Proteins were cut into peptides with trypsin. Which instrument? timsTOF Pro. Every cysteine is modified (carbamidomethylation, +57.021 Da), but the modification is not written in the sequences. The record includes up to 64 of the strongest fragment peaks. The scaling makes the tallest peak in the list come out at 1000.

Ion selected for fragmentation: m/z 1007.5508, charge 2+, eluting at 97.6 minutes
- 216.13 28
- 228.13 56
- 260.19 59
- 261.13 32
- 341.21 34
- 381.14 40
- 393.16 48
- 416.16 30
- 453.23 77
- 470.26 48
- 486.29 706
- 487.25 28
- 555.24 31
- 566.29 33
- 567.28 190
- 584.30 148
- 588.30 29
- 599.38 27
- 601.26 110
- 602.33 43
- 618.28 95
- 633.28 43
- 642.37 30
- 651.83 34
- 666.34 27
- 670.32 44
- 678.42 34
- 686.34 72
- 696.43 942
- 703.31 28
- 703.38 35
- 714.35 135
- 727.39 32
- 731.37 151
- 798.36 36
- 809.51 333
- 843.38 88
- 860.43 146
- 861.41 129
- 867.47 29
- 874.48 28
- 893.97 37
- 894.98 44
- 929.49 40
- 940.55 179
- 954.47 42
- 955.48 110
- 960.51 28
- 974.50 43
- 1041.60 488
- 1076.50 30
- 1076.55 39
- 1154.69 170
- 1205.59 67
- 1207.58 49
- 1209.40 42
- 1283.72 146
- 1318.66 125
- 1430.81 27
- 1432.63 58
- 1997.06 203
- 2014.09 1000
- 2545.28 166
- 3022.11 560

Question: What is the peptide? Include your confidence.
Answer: LNLENFEITMLPIPELK
Estimated probability: 99%

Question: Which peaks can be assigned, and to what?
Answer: 228.13 b2, 260.19 y2, 453.23 b4-17, 470.26 b4, 486.29 y4, 566.29 b5-18, 567.28 b5-17, 584.30 b5, 599.38 y5, 642.37 y11^2, 678.42 y6-18, 696.43 y6, 714.35 b6-17, 731.37 b6, 809.51 y7, 843.38 b7-17, 860.43 b7, 893.97 y15^2, 940.55 y8, 955.48 b8-18, 1041.60 y9, 1154.69 y10, 1205.59 b10, 1283.72 y11, 1318.66 b11, 1430.81 y12, 2014.09 precursor

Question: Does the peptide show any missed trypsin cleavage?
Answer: No site was missed.